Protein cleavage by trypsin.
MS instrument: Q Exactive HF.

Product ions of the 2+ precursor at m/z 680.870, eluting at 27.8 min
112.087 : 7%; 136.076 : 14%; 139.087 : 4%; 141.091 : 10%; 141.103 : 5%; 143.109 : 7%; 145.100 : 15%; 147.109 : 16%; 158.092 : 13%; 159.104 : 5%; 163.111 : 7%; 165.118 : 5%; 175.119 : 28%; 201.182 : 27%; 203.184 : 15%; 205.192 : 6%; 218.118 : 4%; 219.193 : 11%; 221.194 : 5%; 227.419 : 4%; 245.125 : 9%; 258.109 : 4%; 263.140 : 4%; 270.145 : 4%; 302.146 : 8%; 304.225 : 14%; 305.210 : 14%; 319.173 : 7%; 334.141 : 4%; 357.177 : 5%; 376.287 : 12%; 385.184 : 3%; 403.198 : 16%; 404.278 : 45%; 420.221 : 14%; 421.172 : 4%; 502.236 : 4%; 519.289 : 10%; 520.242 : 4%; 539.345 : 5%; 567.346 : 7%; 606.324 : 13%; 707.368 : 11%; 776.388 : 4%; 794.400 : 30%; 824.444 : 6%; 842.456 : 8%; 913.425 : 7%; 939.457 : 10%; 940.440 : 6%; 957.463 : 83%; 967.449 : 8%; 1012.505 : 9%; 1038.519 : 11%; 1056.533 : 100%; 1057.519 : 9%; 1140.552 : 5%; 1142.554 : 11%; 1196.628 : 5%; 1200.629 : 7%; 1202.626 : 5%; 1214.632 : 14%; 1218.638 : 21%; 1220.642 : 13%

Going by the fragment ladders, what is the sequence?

The 2+ precursor ion, m/z 680.870, has neutral mass 1359.725 Da.

y series, C-terminal end first, starting from the mass of water plus a proton (19.018):
y1 175.119: +156.101 = R
y3 319.173: +144.054 = possibly G + S
y4 420.221: +101.048 = T
y5 519.289: +99.068 = V
y6 606.324: +87.035 = S
y7 707.368: +101.044 = T
y8 794.400: +87.032 = S
y9 957.463: +163.063 = Y
How far from the last y ion to MH+? 403.27 = V with the terminal +304.21

b series (read from the N-terminus; start 1.007, a proton):
b1 404.278: +403.271 = V with the terminal +304.21
b2 567.346: +163.068 = Y
b? 842.456: +275.110 = possibly F + Q, or M(+15.99) + Q

That gives [+304.2054]-VYSTSVT[144.054 Da]R; these steps do not settle the rest.

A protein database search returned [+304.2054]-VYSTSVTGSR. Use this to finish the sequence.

144.054 Da is GS, whose residues add up to 144.053.
The peptide's calculated mass is 1359.730 Da.

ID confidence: confident, 99%
Peak identities: 112.087: imm(R-NH3); 136.076: imm(Y); 158.092: y1-NH3; 175.119: y1; 245.125: y2-NH3; 302.146: y3-NH3; 319.173: y3; 376.287: a1; 403.198: y4-NH3; 404.278: b1; 420.221: y4; 519.289: y5; 539.345: a2; 567.346: b2; 606.324: y6; 707.368: y7; 776.388: y8-H2O; 794.400: y8; 824.444: b5-H2O; 842.456: b5; 939.457: y9-H2O; 940.440: y9-NH3; 957.463: y9